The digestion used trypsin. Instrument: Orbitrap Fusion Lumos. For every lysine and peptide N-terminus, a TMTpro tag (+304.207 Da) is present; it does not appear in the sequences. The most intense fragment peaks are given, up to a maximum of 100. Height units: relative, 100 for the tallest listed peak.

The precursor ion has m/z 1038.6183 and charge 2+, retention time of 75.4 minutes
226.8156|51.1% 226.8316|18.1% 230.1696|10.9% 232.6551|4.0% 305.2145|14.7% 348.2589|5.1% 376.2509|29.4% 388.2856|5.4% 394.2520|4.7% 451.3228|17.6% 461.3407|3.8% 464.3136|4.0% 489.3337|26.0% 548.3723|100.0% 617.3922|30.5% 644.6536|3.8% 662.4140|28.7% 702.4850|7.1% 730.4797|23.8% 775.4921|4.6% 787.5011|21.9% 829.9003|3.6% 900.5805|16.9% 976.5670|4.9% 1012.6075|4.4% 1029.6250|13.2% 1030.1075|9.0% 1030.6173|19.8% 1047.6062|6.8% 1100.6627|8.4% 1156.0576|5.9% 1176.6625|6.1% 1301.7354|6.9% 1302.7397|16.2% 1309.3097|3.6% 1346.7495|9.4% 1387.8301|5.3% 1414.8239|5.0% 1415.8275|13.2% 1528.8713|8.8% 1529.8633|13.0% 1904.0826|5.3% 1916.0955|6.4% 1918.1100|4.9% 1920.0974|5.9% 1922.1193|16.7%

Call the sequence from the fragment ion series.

Neutral precursor mass: 2075.222 Da, from m/z 1038.6183 at charge 2+.

y ladder, starting at 19.018 for water plus a proton, read from the C-terminus:
y1 451.3228: +432.3050 = K(+304.21)
y2 548.3723: +97.0495 = P
y3 662.4140: +114.0417 = N
y4 775.4921: +113.0781 = L/I
y6 976.5670: +201.0749 = a gap that fits N + S (order open)
y7 1047.6062: +71.0392 = A
y8 1176.6625: +129.0563 = E
y10 1346.7495: +170.0870 = a gap that fits A + V, or G + L/I (order open)
From the last y ion to the intact peptide (MH+): 729.48 = an unresolved gap

b series read N-terminus first; origin at a proton (1.007):
b1 376.2509: +375.2436 = A with the terminal +304.21
b2 489.3337: +113.0828 = L/I
b3 617.3922: +128.0585 = Q
b4 730.4797: +113.0875 = L/I
b5 787.5011: +57.0214 = G
b6 900.5805: +113.0794 = L/I
b7 1029.6250: +129.0445 = E
b8 1100.6627: +71.0377 = A
b10 1301.7354: +201.0727 = a gap that fits N + S (order open)
b11 1414.8239: +113.0885 = L/I
b12 1528.8713: +114.0474 = N
Subtracting water and the last b ion from MH+: 529.35 = a gap that fits K(+304.21) + P (order open)

These steps get as far as ALQLGLEA(201.0727 Da)LNPK, leaving the gaps open. Mass does not tell L from I, so L stands for either.

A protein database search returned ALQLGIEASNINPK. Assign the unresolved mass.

The gap of 201.0727 is SN, calculated 201.075.
The whole peptide comes to 2075.224 Da, against 2075.222 measured.

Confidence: confident, 99%
Fragment matches:
ion	m/z
y2	548.3723
b3	617.3922
b1	376.2509
y3	662.4140
b2	489.3337
b4	730.4797
b5	787.5011
p-NH3 2+ 13C	1030.6173
y1	451.3228
b6	900.5805
intact tag	305.2145
b7	1029.6250
b12 13C	1529.8633
y10	1346.7495
p-NH3 2+	1030.1075
b12	1528.8713
b8	1100.6627
a4	702.4850
b10	1301.7354
y7	1047.6062
y8	1176.6625
a1	348.2589
b11	1414.8239
y6	976.5670
y4	775.4921
b7-NH3	1012.6075
a2	461.3407